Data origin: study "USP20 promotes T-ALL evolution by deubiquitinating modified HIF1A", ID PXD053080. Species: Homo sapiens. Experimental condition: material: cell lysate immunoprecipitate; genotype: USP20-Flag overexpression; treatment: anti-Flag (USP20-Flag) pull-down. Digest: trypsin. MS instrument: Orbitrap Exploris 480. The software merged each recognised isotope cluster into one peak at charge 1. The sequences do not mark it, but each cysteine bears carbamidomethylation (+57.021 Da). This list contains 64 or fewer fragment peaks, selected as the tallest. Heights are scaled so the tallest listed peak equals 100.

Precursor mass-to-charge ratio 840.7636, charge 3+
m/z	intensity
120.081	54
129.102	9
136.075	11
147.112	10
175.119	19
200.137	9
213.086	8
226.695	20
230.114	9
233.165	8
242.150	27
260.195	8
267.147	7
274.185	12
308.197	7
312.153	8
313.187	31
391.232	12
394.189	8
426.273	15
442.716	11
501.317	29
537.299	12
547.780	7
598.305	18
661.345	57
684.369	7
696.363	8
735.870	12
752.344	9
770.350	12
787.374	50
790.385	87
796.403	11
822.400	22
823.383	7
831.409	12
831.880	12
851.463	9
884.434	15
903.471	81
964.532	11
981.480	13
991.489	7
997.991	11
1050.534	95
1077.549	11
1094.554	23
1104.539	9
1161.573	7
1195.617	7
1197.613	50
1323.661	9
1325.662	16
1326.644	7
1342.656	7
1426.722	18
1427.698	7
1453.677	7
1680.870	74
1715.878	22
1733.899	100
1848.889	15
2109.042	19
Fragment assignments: 175.119 y1; 274.185 y2; 501.317 y5; 661.345 y6; 790.385 y7; 903.471 y8; 1050.534 y9; 1197.613 y10; 1325.662 y11; 1426.722 y12; 1733.899 y15; 1104.539 y19++; 242.150 b2; 313.187 b3; 426.273 b4; 787.374 b7; 884.434 b8; 981.480 b9; 1094.554 b10; 1195.617 b11; 1323.661 b12; 1715.878 y15-H2O; 770.350 b7-NH3; 1077.549 b10-NH3; 230.114 internal-TQ; 308.197 internal-PPL; 537.299 internal-PPLTQ; 684.369 internal-PPLTQF; 120.081 immonium F
Proposed peptides:
1. LQALSNCPPLTQFFLECGGLVR: 0.99
Elemental formula: C112H178N30O32S2; Calculated mass: 2519.2665 Da; Mass error: +1.0 ppm; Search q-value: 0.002; Species: Homo sapiens; Observed mass: 2519.269 Da; Cleavage: one end was not made by the enzyme; Residues whose order the peaks leave open: L1-Q2, S5-C7, G18-L20